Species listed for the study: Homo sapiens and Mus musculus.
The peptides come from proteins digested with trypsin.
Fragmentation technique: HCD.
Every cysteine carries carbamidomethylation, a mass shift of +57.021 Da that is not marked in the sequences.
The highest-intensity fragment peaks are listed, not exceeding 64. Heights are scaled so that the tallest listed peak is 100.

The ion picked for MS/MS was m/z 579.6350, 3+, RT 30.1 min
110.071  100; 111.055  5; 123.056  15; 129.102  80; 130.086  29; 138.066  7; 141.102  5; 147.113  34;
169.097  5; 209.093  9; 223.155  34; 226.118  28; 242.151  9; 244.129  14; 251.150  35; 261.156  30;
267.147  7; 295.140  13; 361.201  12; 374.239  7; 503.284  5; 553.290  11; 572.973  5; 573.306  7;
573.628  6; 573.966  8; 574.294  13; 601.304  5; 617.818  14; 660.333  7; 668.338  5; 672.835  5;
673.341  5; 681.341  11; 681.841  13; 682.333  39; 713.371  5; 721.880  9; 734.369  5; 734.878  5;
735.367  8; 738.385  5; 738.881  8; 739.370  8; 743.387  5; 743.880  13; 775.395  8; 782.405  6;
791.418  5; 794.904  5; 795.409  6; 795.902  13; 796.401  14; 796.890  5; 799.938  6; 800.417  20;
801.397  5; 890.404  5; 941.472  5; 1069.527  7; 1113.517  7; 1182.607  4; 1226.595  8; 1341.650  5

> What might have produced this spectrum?
HNLEQDLVREELNK, 99%

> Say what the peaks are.
  147.113 y1
  261.156 y2
  374.239 y3
  503.284 y4
  743.387 y12++
  800.417 y13++
  553.290 b9++
  617.818 b10++
  682.333 b11++
  738.881 b12++
  795.902 b13++
  129.102 y1-H2O
  130.086 y1-NH3
  244.129 y2-NH3
  734.878 y12-NH3++
  791.418 y13-H2O++
  573.628 parent-H2O+++
  573.966 parent-NH3+++
  110.071 H immonium
  796.401 b13++ iso1

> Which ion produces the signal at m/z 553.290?
Ion b9++ is the peak at m/z 553.290: the first 9 residues (HNLEQDLVR), charge 2+.